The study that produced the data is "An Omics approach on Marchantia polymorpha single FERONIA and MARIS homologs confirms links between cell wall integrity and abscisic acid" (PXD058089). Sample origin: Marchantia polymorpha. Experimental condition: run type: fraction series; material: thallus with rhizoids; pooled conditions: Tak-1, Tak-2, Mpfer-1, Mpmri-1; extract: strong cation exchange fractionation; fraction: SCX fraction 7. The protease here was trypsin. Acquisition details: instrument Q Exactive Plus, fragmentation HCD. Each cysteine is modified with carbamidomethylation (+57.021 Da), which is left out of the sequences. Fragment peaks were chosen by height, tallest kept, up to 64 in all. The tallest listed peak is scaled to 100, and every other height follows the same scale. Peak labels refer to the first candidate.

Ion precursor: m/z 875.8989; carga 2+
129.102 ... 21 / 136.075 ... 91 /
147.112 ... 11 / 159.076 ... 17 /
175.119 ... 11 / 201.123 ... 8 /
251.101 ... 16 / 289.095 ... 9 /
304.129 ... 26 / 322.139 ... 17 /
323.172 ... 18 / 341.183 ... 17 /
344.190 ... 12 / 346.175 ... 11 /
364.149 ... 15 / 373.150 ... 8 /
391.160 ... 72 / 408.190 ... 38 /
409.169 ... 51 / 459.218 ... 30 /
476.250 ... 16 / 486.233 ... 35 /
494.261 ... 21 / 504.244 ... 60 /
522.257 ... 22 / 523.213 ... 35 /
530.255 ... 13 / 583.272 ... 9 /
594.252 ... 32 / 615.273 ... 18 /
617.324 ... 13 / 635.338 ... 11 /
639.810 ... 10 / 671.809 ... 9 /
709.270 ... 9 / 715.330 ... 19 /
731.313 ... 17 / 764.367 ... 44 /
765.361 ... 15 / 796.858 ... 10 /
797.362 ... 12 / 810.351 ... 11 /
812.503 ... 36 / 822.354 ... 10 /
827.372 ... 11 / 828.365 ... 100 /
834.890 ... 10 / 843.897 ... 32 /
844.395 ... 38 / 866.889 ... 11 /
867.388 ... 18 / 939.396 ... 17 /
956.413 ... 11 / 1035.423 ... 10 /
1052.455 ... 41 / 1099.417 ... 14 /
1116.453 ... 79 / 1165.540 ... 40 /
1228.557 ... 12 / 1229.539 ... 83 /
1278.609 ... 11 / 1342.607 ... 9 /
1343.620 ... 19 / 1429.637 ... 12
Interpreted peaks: 129.102 y1-H2O, 136.075 Imm-Y, 147.112 y1, 159.076 b2, 201.123 internal SI, 251.101 internal YS, 289.095 internal CQ, 304.129 b3-H2O, 322.139 b3, 344.190 y4-CH4SO, 391.160 b4-H2O, 408.190 y4, 409.169 b4, 459.218 y5-CH4SO, 494.261 a5, 504.244 b5-H2O, 522.257 b5, 523.213 y5, 530.255 y6-CH4SO, 583.272 y11-CH4SO(2+), 594.252 y6, 615.273 y11(2+), 617.324 b6-H2O, 635.338 b6, 639.810 y12-CH4SO(2+), 671.809 y12(2+), 715.330 y13(2+), 731.313 y7, 764.367 y8-CH4SO, 796.858 y14(2+), 797.362 y14(2+) M+1, 828.365 y8, 843.897 prec-CH4SO(2+), 844.395 prec-CH4SO(2+) M+1, 866.889 prec-H2O(2+), 867.388 prec-NH3(2+), 939.396 y9-NH3, 956.413 y9, 1052.455 y10-CH4SO, 1099.417 y10-NH3, 1116.453 y10, 1165.540 y11-CH4SO, 1228.557 b11, 1229.539 y11, 1342.607 y12, 1343.620 b12, 1429.637 y13
Proposed peptides:
1. GTYSIICQPHAN(deam)GGM(ox)K (firm)
Precursor mass error: +1.0 ppm; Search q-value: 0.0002; Order not shown by the fragments: G1-T2, G13-M15